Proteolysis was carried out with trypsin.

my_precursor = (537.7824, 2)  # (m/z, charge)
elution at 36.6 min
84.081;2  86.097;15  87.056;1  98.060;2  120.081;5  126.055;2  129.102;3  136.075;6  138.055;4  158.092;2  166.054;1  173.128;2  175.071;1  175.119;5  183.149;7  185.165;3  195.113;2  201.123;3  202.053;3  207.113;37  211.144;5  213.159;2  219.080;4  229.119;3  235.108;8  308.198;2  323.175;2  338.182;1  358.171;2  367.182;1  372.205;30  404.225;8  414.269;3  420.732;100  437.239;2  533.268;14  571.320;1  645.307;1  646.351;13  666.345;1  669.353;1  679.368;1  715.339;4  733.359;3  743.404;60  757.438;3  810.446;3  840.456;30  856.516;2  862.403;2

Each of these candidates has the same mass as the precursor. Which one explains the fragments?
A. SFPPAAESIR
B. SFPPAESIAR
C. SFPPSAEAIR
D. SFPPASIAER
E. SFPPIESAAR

Option: E; peptide: SFPPIESAAR. b and y ions matched: 7 for A, 7 for B, 7 for C, 7 for D and 9 for E.

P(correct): 99%
Explained peaks: {"420.732": "y8^2", "743.404": "y7", "207.113": "a2", "372.205": "y7^2", "840.456": "y8", "86.097": "imm(L/I)", "533.268": "y5", "646.351": "y6", "404.225": "y4", "235.108": "b2", "183.149": "PI-CO internal", "175.119": "y1", "120.081": "imm(F)", "211.144": "PI internal", "437.239": "PPIE internal", "195.113": "PP internal", "308.198": "PPI internal", "158.092": "y1-NH3"}